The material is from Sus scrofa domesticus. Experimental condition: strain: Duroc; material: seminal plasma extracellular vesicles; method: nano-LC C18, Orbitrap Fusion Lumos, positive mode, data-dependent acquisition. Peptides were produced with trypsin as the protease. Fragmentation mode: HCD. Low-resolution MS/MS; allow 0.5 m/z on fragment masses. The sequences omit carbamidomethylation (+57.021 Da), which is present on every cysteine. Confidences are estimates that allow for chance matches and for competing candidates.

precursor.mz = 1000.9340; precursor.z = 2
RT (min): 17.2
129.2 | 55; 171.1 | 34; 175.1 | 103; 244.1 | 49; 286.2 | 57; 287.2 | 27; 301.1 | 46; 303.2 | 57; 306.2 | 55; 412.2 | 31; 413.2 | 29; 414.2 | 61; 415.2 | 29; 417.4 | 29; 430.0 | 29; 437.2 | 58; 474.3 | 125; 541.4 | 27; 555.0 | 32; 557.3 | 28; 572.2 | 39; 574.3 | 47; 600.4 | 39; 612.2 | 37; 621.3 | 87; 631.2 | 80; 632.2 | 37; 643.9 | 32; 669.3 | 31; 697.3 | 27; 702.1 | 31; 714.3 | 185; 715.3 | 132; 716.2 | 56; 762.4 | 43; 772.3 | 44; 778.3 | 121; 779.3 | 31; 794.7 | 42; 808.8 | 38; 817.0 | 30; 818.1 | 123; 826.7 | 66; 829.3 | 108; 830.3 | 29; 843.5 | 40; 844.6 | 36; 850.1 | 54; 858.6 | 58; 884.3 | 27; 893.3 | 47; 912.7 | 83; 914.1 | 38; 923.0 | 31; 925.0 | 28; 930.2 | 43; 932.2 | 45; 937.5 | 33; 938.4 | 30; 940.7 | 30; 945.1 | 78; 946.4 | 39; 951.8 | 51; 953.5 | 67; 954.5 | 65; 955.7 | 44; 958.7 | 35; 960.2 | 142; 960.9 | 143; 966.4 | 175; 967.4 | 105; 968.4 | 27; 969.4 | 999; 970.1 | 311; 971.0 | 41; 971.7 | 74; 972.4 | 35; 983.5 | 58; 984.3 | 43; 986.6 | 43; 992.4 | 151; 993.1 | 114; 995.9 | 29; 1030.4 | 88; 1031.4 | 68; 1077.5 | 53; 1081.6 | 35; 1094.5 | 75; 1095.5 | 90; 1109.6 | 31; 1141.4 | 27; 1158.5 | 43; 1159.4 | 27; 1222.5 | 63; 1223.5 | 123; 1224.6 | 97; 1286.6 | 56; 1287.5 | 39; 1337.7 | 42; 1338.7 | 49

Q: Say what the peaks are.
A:
- y1 +R, 175.1
- y2 +M, 306.2
- y3 +M, 437.2
- y4 +H, 574.3
- y5 +G, 631.2
- y6 +M[+15.9949], 778.3
- y7 +D, 893.3
- y8 +H, 1030.4
- y9 +Q, 1158.5
- y10 +K, 1286.6
- b2 +IG, 171.1
- b3 +D, 286.2
- b4 +Q, 414.2
- b5 +W, 600.4
- b6 +D, 715.3
- b7 +K, 843.5
- b10 +QHD, 1223.5
- b12^2+ +M[+15.9949]G, 714.3
- y4-NH3, 557.3
- b6-H2O, 697.3
- b8-H2O, 953.5
- a5, 572.2
- y5 M+1, 632.2
- b6 M+1, 716.2
- y6 M+1, 779.3
- y8 M+1, 1031.4
- y9 M+1, 1159.4
- b10 M+1, 1224.6
- y10 M+1, 1287.5

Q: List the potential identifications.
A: IGDQWDKQHDM[+15.9949]GHMMR (secure)